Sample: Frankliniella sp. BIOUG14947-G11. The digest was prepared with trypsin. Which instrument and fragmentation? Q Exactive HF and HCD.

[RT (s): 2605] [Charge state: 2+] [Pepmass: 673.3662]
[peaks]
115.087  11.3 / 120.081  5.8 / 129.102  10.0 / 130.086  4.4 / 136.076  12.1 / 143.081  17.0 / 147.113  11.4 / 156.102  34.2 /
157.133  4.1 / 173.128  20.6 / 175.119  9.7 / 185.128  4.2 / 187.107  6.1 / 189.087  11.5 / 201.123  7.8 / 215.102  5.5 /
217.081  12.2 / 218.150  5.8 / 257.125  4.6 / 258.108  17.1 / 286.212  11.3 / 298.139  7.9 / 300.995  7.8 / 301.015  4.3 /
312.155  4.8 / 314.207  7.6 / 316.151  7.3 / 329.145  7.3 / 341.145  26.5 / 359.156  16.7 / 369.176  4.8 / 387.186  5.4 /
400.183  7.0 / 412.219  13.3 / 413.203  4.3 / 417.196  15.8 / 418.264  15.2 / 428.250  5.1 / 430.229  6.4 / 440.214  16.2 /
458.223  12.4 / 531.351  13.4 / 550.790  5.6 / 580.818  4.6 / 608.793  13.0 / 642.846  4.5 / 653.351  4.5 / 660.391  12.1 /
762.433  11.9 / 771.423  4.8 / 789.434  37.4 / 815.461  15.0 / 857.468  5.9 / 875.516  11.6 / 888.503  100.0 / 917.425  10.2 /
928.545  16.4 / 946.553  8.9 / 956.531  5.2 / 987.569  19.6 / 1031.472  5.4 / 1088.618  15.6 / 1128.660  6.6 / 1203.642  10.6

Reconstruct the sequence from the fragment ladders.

Given a precursor m/z of 673.3662 and a charge of 2+, the neutral mass equals 1344.718 Da.

y-ion ladder, read starting at the C-terminus, from H2O plus a proton (19.018):
y1 147.113: +128.095 = K
y2 218.150: +71.037 = A
y? 418.264: +200.114 = a gap (could be L/I + S, or T + V, in either order)
y? 531.351: +113.087 = L/I
y? 660.391: +129.040 = E
y? 789.434: +129.043 = E
y? 888.503: +99.069 = V
y? 987.569: +99.066 = V
y? 1088.618: +101.049 = T
y? 1203.642: +115.024 = D
Gap between the last y ion and the whole peptide (MH+): 142.08 = tentatively A + A

b ladder as read from the N-terminus, with a proton (1.007) as the base:
b2 143.081: +142.074 = tentatively A + A
b3 258.108: +115.027 = D
b4 359.156: +101.048 = T
b5 458.223: +99.067 = V

Combined: <gap 142.074>DTVVEEL<gap 200.114>AK. These steps give only the mass of each gap. L stands for leucine or isoleucine, which have the same mass.

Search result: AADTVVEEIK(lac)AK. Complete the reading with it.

142.074 = AA (calculated 142.074)
200.114 = K(lac) (calculated 200.116)
Total: 1344.714 Da calculated, 1344.718 Da from the precursor.

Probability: 90%
Peak identities:
y1 147.113
y2 218.150
y3 418.264
y4 531.351
y5 660.391
y6 789.434
y7 888.503
y8 987.569
y9 1088.618
y10 1203.642
b2 143.081
b3 258.108
b4 359.156
b5 458.223
y1-H2O 129.102
y1-NH3 130.086
y2-NH3 201.123
y6-H2O 771.423
b4-H2O 341.145
b5-H2O 440.214
a2 115.087
a5 430.229
int(DT-CO) 189.087
int(DT) 217.081
int(IK(lac)-CO) 286.212
int(DTV-H2O) 298.139
int(IK(lac)) 314.207
int(DTV) 316.151
int(ADTV) 387.186